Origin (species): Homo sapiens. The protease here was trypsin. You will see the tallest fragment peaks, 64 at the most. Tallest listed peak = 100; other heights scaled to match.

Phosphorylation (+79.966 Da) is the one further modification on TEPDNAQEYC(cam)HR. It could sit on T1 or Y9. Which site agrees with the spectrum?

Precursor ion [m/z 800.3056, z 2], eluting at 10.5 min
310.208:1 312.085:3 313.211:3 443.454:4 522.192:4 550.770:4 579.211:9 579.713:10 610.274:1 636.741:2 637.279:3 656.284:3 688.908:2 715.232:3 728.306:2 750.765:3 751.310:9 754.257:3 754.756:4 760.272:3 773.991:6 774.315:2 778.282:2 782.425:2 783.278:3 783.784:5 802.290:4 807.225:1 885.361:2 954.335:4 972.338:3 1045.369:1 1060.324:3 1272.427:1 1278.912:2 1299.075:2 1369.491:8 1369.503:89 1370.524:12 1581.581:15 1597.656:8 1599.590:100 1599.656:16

A fit to y7^2 at 522.192, y8^2 at 579.211 and y10 at 1369.503 is obtained with Y9 and not with T1. The modification is assigned to Y9: TEPDNAQEY(ph)C(cam)HR.

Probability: 99%
Fragment matches: 522.192 (y7^2), 579.211 (y8^2), 579.713 (y8^2 13C), 715.232 (y4), 751.310 (parent-98^2), 885.361 (b8), 954.335 (y6-18), 972.338 (y6), 1272.427 (y9), 1369.503 (y10), 1599.590 (parent)